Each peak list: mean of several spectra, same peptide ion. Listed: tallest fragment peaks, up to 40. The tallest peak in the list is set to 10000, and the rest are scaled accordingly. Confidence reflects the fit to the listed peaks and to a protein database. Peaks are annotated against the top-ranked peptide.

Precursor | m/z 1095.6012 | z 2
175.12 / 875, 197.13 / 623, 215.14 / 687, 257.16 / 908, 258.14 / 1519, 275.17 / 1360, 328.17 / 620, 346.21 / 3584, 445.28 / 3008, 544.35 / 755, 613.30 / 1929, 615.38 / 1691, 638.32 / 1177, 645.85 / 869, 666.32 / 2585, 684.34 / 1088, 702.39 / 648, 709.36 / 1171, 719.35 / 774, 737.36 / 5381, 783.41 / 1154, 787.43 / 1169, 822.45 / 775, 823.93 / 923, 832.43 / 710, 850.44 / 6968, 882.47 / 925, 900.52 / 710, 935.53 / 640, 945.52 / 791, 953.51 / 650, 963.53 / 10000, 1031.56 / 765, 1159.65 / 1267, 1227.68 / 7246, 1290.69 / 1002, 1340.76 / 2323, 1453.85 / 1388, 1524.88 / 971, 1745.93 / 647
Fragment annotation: b10 = 963.53, y12 = 1227.68, b9 = 850.44, b8 = 737.36, y3 = 346.21, y4 = 445.28, b7 = 666.32, y13 = 1340.76, internal PVMLGD = 613.30, y6 = 615.38, y2-NH3 = 258.14, y14 = 1453.85, y2 = 275.17, b12 = 1159.65, a7 = 638.32, a8 = 709.36, y8 = 787.43, b13 = 1290.69, y15 = 1524.88, b17(2+) = 823.93, y2-H2O = 257.16, b13(2+) = 645.85, b10-H2O = 945.52, a9 = 822.45, b8-H2O = 719.35, y10 = 1031.56, y5 = 544.35, b9-H2O = 832.43, y9 = 900.52, b2 = 215.14, b14(2+) = 702.39, b18 = 1745.93, a10 = 935.53, b2-H2O = 197.13, internal PVM = 328.17
Possible peptides:
1. TLAGADHAIIPVMLGDAVVAQK - near certain, 99%
Mods: none
Elemental formula: C97H164N26O29S
Theoretical neutral mass: 2189.1878 Da
From protein: 2-amino-3-ketobutyrate coenzyme A ligase (kbl, P0AB77)
Organism: Escherichia coli

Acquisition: Sample origin: Escherichia coli. Ion dissociation was performed by HCD.